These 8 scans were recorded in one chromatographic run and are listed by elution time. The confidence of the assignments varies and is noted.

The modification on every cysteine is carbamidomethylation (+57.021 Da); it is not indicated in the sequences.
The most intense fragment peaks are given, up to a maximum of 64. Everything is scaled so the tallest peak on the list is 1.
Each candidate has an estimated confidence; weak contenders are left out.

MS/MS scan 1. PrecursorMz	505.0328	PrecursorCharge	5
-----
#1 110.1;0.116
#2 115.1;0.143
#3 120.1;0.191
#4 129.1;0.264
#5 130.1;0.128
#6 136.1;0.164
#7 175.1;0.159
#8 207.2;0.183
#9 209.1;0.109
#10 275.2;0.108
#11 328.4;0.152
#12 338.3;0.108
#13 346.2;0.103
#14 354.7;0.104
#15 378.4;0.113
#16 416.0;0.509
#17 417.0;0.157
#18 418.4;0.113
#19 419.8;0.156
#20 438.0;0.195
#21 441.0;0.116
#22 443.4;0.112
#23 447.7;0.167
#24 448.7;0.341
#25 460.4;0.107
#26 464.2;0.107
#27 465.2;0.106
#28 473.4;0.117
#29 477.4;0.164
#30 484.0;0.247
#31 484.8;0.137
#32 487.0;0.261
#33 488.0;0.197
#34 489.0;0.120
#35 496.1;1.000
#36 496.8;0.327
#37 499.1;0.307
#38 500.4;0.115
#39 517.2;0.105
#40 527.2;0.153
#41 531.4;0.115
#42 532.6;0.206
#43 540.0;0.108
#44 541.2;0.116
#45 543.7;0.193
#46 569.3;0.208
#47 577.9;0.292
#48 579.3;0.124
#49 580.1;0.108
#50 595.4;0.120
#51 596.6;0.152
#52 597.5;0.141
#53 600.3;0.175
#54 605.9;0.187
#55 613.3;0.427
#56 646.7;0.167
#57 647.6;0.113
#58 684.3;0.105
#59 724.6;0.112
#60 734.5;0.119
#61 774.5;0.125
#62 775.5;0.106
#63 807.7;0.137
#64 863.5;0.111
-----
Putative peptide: no confident match

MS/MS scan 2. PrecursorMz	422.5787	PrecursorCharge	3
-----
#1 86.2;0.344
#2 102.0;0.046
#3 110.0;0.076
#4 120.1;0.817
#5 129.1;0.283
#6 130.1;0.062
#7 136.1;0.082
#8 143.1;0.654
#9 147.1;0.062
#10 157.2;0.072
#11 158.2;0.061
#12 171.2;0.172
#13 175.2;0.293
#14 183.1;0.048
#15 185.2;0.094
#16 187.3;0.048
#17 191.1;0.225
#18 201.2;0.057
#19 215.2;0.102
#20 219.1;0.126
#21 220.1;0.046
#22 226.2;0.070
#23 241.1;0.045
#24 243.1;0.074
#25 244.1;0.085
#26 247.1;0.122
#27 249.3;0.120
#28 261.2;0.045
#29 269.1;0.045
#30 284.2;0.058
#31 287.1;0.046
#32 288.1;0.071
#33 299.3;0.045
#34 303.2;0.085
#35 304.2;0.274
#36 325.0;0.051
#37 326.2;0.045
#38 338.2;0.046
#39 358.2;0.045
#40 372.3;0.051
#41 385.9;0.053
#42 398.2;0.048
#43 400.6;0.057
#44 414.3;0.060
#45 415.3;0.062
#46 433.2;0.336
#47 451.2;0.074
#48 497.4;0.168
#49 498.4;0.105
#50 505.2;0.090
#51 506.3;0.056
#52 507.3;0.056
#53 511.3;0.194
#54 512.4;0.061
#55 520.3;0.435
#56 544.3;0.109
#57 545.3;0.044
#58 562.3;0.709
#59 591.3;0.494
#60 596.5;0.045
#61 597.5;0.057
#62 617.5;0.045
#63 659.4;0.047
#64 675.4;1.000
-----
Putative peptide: KPPGGDRRVQR - likely, 65%
Fragment assignments:
-----
#1 86.2;0.344 = n/a
#2 102.0;0.046 = n/a
#3 110.0;0.076 = n/a
#4 120.1;0.817 = n/a
#5 129.1;0.283 = n/a
#6 130.1;0.062 = n/a
#7 136.1;0.082 = n/a
#8 143.1;0.654 = n/a
#9 147.1;0.062 = n/a
#10 157.2;0.072 = n/a
#11 158.2;0.061 = n/a
#12 171.2;0.172 = n/a
#13 175.2;0.293 = y1
#14 183.1;0.048 = n/a
#15 185.2;0.094 = n/a
#16 187.3;0.048 = n/a
#17 191.1;0.225 = b4++
#18 201.2;0.057 = n/a
#19 215.2;0.102 = n/a
#20 219.1;0.126 = b5++
#21 220.1;0.046 = n/a
#22 226.2;0.070 = b2
#23 241.1;0.045 = n/a
#24 243.1;0.074 = n/a
#25 244.1;0.085 = n/a
#26 247.1;0.122 = n/a
#27 249.3;0.120 = n/a
#28 261.2;0.045 = n/a
#29 269.1;0.045 = n/a
#30 284.2;0.058 = n/a
#31 287.1;0.046 = n/a
#32 288.1;0.071 = n/a
#33 299.3;0.045 = n/a
#34 303.2;0.085 = y2
#35 304.2;0.274 = n/a
#36 325.0;0.051 = n/a
#37 326.2;0.045 = n/a
#38 338.2;0.046 = n/a
#39 358.2;0.045 = n/a
#40 372.3;0.051 = n/a
#41 385.9;0.053 = n/a
#42 398.2;0.048 = n/a
#43 400.6;0.057 = n/a
#44 414.3;0.060 = n/a
#45 415.3;0.062 = y6++
#46 433.2;0.336 = n/a
#47 451.2;0.074 = n/a
#48 497.4;0.168 = n/a
#49 498.4;0.105 = n/a
#50 505.2;0.090 = n/a
#51 506.3;0.056 = n/a
#52 507.3;0.056 = n/a
#53 511.3;0.194 = n/a
#54 512.4;0.061 = n/a
#55 520.3;0.435 = n/a
#56 544.3;0.109 = n/a
#57 545.3;0.044 = n/a
#58 562.3;0.709 = n/a
#59 591.3;0.494 = n/a
#60 596.5;0.045 = n/a
#61 597.5;0.057 = n/a
#62 617.5;0.045 = n/a
#63 659.4;0.047 = n/a
#64 675.4;1.000 = n/a
-----

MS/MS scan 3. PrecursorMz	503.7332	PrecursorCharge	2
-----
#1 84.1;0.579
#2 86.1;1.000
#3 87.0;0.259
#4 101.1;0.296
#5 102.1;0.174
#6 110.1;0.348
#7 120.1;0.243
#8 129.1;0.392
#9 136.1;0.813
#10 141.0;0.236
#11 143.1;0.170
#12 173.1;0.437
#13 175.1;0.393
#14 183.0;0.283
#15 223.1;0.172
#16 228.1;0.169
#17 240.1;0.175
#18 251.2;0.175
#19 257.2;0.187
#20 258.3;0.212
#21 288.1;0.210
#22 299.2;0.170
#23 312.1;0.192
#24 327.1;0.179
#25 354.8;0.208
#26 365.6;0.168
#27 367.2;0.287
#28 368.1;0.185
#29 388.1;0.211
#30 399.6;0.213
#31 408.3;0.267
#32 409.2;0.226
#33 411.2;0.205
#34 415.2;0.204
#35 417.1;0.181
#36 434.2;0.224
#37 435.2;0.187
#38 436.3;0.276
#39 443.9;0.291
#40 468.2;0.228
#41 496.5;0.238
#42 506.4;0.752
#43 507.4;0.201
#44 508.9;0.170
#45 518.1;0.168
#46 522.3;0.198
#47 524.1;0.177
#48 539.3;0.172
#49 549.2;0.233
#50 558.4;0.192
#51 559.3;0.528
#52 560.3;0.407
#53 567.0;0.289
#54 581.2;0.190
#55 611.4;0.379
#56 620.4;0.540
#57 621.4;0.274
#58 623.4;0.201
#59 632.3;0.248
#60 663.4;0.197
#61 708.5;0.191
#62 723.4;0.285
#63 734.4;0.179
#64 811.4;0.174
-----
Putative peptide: GPGSPDSYAR - toss-up, 60%
Fragment assignments:
-----
#1 84.1;0.579 = n/a
#2 86.1;1.000 = n/a
#3 87.0;0.259 = n/a
#4 101.1;0.296 = n/a
#5 102.1;0.174 = n/a
#6 110.1;0.348 = n/a
#7 120.1;0.243 = n/a
#8 129.1;0.392 = n/a
#9 136.1;0.813 = imm Y
#10 141.0;0.236 = n/a
#11 143.1;0.170 = n/a
#12 173.1;0.437 = n/a
#13 175.1;0.393 = y1
#14 183.0;0.283 = n/a
#15 223.1;0.172 = n/a
#16 228.1;0.169 = n/a
#17 240.1;0.175 = n/a
#18 251.2;0.175 = n/a
#19 257.2;0.187 = n/a
#20 258.3;0.212 = n/a
#21 288.1;0.210 = n/a
#22 299.2;0.170 = b4
#23 312.1;0.192 = n/a
#24 327.1;0.179 = n/a
#25 354.8;0.208 = y6++
#26 365.6;0.168 = n/a
#27 367.2;0.287 = n/a
#28 368.1;0.185 = n/a
#29 388.1;0.211 = n/a
#30 399.6;0.213 = n/a
#31 408.3;0.267 = n/a
#32 409.2;0.226 = n/a
#33 411.2;0.205 = n/a
#34 415.2;0.204 = n/a
#35 417.1;0.181 = n/a
#36 434.2;0.224 = n/a
#37 435.2;0.187 = n/a
#38 436.3;0.276 = n/a
#39 443.9;0.291 = n/a
#40 468.2;0.228 = n/a
#41 496.5;0.238 = y4
#42 506.4;0.752 = n/a
#43 507.4;0.201 = n/a
#44 508.9;0.170 = n/a
#45 518.1;0.168 = n/a
#46 522.3;0.198 = n/a
#47 524.1;0.177 = n/a
#48 539.3;0.172 = n/a
#49 549.2;0.233 = n/a
#50 558.4;0.192 = n/a
#51 559.3;0.528 = n/a
#52 560.3;0.407 = n/a
#53 567.0;0.289 = n/a
#54 581.2;0.190 = n/a
#55 611.4;0.379 = y5
#56 620.4;0.540 = n/a
#57 621.4;0.274 = n/a
#58 623.4;0.201 = n/a
#59 632.3;0.248 = n/a
#60 663.4;0.197 = n/a
#61 708.5;0.191 = y6
#62 723.4;0.285 = n/a
#63 734.4;0.179 = n/a
#64 811.4;0.174 = n/a
-----

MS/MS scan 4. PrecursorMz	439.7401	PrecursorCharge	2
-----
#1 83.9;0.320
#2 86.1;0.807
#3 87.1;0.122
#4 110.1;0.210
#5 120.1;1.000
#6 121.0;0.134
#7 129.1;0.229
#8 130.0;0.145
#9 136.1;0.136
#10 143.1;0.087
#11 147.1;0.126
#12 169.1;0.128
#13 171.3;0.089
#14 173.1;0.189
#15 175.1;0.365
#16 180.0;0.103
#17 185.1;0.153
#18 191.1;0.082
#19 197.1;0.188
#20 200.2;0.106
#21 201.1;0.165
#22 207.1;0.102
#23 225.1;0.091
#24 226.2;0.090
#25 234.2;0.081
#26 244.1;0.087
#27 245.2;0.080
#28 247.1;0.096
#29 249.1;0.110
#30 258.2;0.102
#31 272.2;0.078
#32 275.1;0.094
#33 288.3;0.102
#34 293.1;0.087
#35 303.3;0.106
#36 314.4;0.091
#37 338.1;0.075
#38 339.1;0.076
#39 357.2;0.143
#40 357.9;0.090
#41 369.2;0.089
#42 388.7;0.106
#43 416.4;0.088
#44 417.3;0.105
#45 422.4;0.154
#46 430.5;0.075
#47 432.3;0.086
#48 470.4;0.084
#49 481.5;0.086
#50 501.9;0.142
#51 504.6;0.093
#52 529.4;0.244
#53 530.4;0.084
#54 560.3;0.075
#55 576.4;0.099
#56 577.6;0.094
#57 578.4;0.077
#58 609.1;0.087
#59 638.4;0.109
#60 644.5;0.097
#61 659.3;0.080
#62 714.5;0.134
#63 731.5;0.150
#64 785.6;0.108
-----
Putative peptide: no confident match

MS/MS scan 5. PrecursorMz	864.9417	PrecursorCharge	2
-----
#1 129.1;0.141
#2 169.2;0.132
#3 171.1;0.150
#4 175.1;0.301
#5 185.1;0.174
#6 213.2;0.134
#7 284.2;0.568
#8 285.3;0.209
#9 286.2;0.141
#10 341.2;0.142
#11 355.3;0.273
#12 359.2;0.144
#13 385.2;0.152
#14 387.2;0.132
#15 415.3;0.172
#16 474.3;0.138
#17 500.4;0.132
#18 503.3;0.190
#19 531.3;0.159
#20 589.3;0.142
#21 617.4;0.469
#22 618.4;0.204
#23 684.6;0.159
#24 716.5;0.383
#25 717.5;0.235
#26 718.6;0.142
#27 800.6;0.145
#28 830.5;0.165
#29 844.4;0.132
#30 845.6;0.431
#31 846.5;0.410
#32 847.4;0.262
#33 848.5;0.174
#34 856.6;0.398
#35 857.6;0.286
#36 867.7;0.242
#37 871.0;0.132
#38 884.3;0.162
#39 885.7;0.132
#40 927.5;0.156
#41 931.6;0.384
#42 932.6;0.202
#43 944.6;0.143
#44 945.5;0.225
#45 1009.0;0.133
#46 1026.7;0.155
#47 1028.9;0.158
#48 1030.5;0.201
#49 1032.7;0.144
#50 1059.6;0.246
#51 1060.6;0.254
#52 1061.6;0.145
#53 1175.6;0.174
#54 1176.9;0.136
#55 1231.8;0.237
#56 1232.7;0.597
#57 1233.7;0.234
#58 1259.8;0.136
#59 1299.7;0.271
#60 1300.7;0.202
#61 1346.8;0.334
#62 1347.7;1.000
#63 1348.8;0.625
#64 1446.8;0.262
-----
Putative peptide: LGLVDGDDVEVSNLQR - near certain, 99%
PTMs: none; Elemental formula: C72H121N21O28; Precursor mass error: -0.1 ppm; Matched intensity: 26%; Protein's organism: Toxoplasma gondii; Residues the ladder does not order: L1-G2, G6-D7, S12-Q15
Fragment assignments:
-----
#1 129.1;0.141 = n/a
#2 169.2;0.132 = n/a
#3 171.1;0.150 = b2
#4 175.1;0.301 = y1
#5 185.1;0.174 = n/a
#6 213.2;0.134 = n/a
#7 284.2;0.568 = b3
#8 285.3;0.209 = n/a
#9 286.2;0.141 = n/a
#10 341.2;0.142 = n/a
#11 355.3;0.273 = a4
#12 359.2;0.144 = n/a
#13 385.2;0.152 = n/a
#14 387.2;0.132 = n/a
#15 415.3;0.172 = n/a
#16 474.3;0.138 = n/a
#17 500.4;0.132 = n/a
#18 503.3;0.190 = n/a
#19 531.3;0.159 = n/a
#20 589.3;0.142 = n/a
#21 617.4;0.469 = y5
#22 618.4;0.204 = y5 13C
#23 684.6;0.159 = n/a
#24 716.5;0.383 = y6
#25 717.5;0.235 = n/a
#26 718.6;0.142 = n/a
#27 800.6;0.145 = n/a
#28 830.5;0.165 = n/a
#29 844.4;0.132 = n/a
#30 845.6;0.431 = y7
#31 846.5;0.410 = n/a
#32 847.4;0.262 = n/a
#33 848.5;0.174 = n/a
#34 856.6;0.398 = n/a
#35 857.6;0.286 = n/a
#36 867.7;0.242 = n/a
#37 871.0;0.132 = n/a
#38 884.3;0.162 = n/a
#39 885.7;0.132 = n/a
#40 927.5;0.156 = y8-NH3
#41 931.6;0.384 = n/a
#42 932.6;0.202 = n/a
#43 944.6;0.143 = y8
#44 945.5;0.225 = n/a
#45 1009.0;0.133 = n/a
#46 1026.7;0.155 = n/a
#47 1028.9;0.158 = n/a
#48 1030.5;0.201 = n/a
#49 1032.7;0.144 = n/a
#50 1059.6;0.246 = y9
#51 1060.6;0.254 = n/a
#52 1061.6;0.145 = n/a
#53 1175.6;0.174 = n/a
#54 1176.9;0.136 = n/a
#55 1231.8;0.237 = y11
#56 1232.7;0.597 = n/a
#57 1233.7;0.234 = n/a
#58 1259.8;0.136 = n/a
#59 1299.7;0.271 = n/a
#60 1300.7;0.202 = n/a
#61 1346.8;0.334 = y12
#62 1347.7;1.000 = n/a
#63 1348.8;0.625 = n/a
#64 1446.8;0.262 = n/a
-----

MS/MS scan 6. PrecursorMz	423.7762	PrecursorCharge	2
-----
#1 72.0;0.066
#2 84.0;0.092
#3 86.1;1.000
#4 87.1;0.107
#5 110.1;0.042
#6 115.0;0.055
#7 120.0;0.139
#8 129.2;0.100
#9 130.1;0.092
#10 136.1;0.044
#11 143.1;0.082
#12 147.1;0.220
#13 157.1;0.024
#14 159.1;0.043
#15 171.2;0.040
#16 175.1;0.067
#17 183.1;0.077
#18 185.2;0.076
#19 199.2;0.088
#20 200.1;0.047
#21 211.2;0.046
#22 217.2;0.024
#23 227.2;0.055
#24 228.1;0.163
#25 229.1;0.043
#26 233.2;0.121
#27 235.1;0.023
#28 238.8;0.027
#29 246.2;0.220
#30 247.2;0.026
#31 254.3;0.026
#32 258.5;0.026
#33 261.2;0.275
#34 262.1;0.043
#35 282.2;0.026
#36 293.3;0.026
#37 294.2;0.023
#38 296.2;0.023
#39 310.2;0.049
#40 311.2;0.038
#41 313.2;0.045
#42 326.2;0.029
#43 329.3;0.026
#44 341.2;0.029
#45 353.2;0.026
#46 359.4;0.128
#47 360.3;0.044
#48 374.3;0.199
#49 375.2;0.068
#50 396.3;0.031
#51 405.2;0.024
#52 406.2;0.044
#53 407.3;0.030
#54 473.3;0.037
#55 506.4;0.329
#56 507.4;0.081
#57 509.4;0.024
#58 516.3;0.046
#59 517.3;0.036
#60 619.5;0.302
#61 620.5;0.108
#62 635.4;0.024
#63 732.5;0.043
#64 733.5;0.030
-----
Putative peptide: GGLLFLVK - very likely, 95%
PTMs: none; Elemental formula: C42H71N9O9; Precursor mass error: +0.4 ppm; Matched intensity: 55%; Protein's organism: Toxoplasma gondii; Residues the ladder does not order: none
Fragment assignments:
-----
#1 72.0;0.066 = imm V
#2 84.0;0.092 = n/a
#3 86.1;1.000 = imm L/I
#4 87.1;0.107 = n/a
#5 110.1;0.042 = n/a
#6 115.0;0.055 = b2
#7 120.0;0.139 = imm F
#8 129.2;0.100 = y1-H2O
#9 130.1;0.092 = n/a
#10 136.1;0.044 = n/a
#11 143.1;0.082 = n/a
#12 147.1;0.220 = y1
#13 157.1;0.024 = n/a
#14 159.1;0.043 = n/a
#15 171.2;0.040 = n/a
#16 175.1;0.067 = n/a
#17 183.1;0.077 = n/a
#18 185.2;0.076 = n/a
#19 199.2;0.088 = n/a
#20 200.1;0.047 = n/a
#21 211.2;0.046 = n/a
#22 217.2;0.024 = n/a
#23 227.2;0.055 = n/a
#24 228.1;0.163 = b3
#25 229.1;0.043 = n/a
#26 233.2;0.121 = n/a
#27 235.1;0.023 = n/a
#28 238.8;0.027 = n/a
#29 246.2;0.220 = y2
#30 247.2;0.026 = n/a
#31 254.3;0.026 = n/a
#32 258.5;0.026 = n/a
#33 261.2;0.275 = n/a
#34 262.1;0.043 = n/a
#35 282.2;0.026 = n/a
#36 293.3;0.026 = n/a
#37 294.2;0.023 = n/a
#38 296.2;0.023 = n/a
#39 310.2;0.049 = n/a
#40 311.2;0.038 = n/a
#41 313.2;0.045 = a4
#42 326.2;0.029 = n/a
#43 329.3;0.026 = n/a
#44 341.2;0.029 = b4
#45 353.2;0.026 = n/a
#46 359.4;0.128 = y3
#47 360.3;0.044 = y3 13C
#48 374.3;0.199 = n/a
#49 375.2;0.068 = n/a
#50 396.3;0.031 = n/a
#51 405.2;0.024 = n/a
#52 406.2;0.044 = n/a
#53 407.3;0.030 = n/a
#54 473.3;0.037 = n/a
#55 506.4;0.329 = y4
#56 507.4;0.081 = y4 13C
#57 509.4;0.024 = n/a
#58 516.3;0.046 = n/a
#59 517.3;0.036 = n/a
#60 619.5;0.302 = y5
#61 620.5;0.108 = y5 13C
#62 635.4;0.024 = n/a
#63 732.5;0.043 = y6
#64 733.5;0.030 = n/a
-----

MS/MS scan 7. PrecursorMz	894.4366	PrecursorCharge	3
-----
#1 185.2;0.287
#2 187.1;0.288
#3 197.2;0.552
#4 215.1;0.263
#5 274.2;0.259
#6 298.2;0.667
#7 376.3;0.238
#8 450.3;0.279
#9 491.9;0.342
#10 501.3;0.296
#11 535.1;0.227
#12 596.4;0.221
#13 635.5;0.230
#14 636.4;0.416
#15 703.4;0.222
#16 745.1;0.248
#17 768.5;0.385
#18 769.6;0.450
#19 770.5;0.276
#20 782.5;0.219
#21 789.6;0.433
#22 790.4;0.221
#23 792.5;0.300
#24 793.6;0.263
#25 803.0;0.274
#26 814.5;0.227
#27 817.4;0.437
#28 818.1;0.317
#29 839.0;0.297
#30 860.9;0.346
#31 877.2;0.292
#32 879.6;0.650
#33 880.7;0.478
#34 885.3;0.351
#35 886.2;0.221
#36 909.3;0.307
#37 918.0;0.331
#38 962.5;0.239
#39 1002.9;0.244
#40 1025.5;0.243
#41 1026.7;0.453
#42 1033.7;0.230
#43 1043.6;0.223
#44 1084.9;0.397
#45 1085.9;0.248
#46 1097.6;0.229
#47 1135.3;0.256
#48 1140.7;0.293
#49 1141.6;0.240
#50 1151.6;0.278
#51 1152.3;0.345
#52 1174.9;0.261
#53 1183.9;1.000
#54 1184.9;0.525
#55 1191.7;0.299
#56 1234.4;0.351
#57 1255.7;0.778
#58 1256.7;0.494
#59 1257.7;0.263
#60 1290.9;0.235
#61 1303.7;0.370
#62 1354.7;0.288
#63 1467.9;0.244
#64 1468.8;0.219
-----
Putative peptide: no peptide assigned

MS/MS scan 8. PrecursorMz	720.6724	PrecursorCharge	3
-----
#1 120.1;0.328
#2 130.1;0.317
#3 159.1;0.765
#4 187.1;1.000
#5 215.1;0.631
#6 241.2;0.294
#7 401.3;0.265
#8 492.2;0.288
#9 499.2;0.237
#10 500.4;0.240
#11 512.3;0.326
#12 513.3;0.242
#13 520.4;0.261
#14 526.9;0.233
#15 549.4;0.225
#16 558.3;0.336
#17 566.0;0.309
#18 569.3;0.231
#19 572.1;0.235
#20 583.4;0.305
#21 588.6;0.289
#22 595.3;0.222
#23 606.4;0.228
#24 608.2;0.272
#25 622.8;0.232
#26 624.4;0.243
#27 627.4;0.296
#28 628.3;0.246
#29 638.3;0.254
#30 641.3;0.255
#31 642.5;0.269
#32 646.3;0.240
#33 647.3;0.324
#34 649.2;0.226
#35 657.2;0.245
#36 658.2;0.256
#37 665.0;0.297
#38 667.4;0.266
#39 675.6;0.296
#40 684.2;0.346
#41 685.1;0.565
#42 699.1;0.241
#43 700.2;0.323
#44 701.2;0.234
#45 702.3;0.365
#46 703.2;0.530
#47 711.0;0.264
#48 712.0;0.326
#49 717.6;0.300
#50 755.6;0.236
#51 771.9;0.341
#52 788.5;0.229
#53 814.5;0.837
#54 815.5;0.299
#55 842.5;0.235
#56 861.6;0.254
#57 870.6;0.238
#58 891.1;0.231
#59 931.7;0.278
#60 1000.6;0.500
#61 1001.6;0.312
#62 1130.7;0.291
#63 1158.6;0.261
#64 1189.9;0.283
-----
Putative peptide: DVEGFVAAAAASAWGSSAHENI - very likely, 90%
PTMs: none; Elemental formula: C94H138N26O33; Precursor mass error: +1.6 ppm; Matched intensity: 37%; Protein's organism: Toxoplasma gondii; Residues the ladder does not order: D1-V2, E3-G4, F5-V6, S12-A13, H19-I22
Fragment assignments:
-----
#1 120.1;0.328 = imm F
#2 130.1;0.317 = n/a
#3 159.1;0.765 = imm W
#4 187.1;1.000 = a2
#5 215.1;0.631 = b2
#6 241.2;0.294 = n/a
#7 401.3;0.265 = b4
#8 492.2;0.288 = n/a
#9 499.2;0.237 = n/a
#10 500.4;0.240 = n/a
#11 512.3;0.326 = y4
#12 513.3;0.242 = n/a
#13 520.4;0.261 = n/a
#14 526.9;0.233 = n/a
#15 549.4;0.225 = n/a
#16 558.3;0.336 = n/a
#17 566.0;0.309 = n/a
#18 569.3;0.231 = n/a
#19 572.1;0.235 = b13-H2O++
#20 583.4;0.305 = y5
#21 588.6;0.289 = n/a
#22 595.3;0.222 = n/a
#23 606.4;0.228 = n/a
#24 608.2;0.272 = n/a
#25 622.8;0.232 = n/a
#26 624.4;0.243 = n/a
#27 627.4;0.296 = n/a
#28 628.3;0.246 = n/a
#29 638.3;0.254 = n/a
#30 641.3;0.255 = n/a
#31 642.5;0.269 = n/a
#32 646.3;0.240 = n/a
#33 647.3;0.324 = b6
#34 649.2;0.226 = n/a
#35 657.2;0.245 = n/a
#36 658.2;0.256 = n/a
#37 665.0;0.297 = b14-H2O++
#38 667.4;0.266 = n/a
#39 675.6;0.296 = n/a
#40 684.2;0.346 = n/a
#41 685.1;0.565 = n/a
#42 699.1;0.241 = n/a
#43 700.2;0.323 = n/a
#44 701.2;0.234 = n/a
#45 702.3;0.365 = b15++
#46 703.2;0.530 = n/a
#47 711.0;0.264 = n/a
#48 712.0;0.326 = n/a
#49 717.6;0.300 = n/a
#50 755.6;0.236 = n/a
#51 771.9;0.341 = n/a
#52 788.5;0.229 = n/a
#53 814.5;0.837 = y8
#54 815.5;0.299 = y8 13C
#55 842.5;0.235 = b9-H2O
#56 861.6;0.254 = n/a
#57 870.6;0.238 = n/a
#58 891.1;0.231 = n/a
#59 931.7;0.278 = b10
#60 1000.6;0.500 = y9
#61 1001.6;0.312 = y9 13C
#62 1130.7;0.291 = n/a
#63 1158.6;0.261 = y11
#64 1189.9;0.283 = n/a
-----

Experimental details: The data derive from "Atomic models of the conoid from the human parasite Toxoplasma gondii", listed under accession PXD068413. Sample species: Toxoplasma gondii. The proteins had been digested by trypsin. Run on Orbitrap Eclipse. Fragment m/z values are accurate only to about 0.5.